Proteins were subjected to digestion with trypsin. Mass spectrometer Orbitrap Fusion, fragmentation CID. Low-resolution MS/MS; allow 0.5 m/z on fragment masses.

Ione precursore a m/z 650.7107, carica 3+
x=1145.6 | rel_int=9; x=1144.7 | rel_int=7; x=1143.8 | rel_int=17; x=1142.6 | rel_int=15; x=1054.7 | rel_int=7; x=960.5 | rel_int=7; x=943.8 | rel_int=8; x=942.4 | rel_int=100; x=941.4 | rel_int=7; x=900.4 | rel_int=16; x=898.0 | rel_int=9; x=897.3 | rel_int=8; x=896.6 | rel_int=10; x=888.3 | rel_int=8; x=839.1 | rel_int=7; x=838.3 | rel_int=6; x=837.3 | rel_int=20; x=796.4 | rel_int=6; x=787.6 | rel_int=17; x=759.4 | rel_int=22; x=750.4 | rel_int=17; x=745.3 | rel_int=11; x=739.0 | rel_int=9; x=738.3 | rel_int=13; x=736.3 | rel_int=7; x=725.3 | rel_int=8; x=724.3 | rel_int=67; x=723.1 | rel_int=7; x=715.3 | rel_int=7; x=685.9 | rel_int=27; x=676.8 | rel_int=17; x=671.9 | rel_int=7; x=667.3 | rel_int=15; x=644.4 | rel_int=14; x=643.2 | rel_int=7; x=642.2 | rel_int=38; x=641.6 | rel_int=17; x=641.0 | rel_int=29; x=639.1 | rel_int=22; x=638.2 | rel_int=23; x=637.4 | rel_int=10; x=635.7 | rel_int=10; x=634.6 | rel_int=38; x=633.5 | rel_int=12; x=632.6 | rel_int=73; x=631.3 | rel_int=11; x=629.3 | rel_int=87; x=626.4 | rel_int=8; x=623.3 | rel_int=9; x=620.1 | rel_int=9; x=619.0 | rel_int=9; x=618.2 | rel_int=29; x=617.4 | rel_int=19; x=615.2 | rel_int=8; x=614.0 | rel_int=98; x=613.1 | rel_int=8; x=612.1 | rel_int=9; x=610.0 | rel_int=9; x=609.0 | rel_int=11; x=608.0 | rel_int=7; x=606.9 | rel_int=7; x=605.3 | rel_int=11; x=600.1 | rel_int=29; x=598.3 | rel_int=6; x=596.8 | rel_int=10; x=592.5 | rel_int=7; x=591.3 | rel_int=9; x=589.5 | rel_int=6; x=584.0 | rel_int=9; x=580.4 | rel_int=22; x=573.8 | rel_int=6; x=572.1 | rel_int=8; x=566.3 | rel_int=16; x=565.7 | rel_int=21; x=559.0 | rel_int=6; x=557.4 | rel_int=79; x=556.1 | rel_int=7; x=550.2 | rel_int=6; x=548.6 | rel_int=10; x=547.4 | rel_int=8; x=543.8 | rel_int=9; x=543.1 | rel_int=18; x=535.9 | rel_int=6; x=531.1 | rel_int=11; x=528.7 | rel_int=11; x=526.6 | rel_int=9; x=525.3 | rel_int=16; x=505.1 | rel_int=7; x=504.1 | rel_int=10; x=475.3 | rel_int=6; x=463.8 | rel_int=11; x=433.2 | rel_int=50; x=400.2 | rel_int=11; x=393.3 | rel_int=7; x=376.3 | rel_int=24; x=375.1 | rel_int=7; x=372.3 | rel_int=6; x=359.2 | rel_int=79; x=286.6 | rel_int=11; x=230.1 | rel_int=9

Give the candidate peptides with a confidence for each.
  (+229.16)-RADSVANK(+42.01)LGSFGK(+229.16) (firm, 99%)

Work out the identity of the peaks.
376.3 -> y1, 433.2 -> y2, 580.4 -> y3, 667.3 -> y4, 724.3 -> y5, 837.3 -> y6, 504.1 -> y7²⁺, 596.8 -> y9²⁺, 572.1 -> b3, 286.6 -> b3²⁺, 557.4 -> b8²⁺, 614.0 -> b9²⁺, 642.2 -> b10²⁺, 685.9 -> b11²⁺, 759.4 -> b12²⁺, 359.2 -> y1-NH3, 725.3 -> y5 13C, 838.3 -> y6 13C

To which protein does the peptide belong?
OTU domain-containing protein 7B (OTUD7B, Q6GQQ9), residues 498 to 511.

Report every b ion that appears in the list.
b3, b8, b9, b10, b11 and b12.

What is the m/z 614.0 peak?
The ion observed at m/z 614.0 is b9²⁺. It represents the first 9 residues (RADSVANKL), charge 2+.

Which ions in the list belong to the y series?
y1, y2, y3, y4, y5, y6, y7 and y9.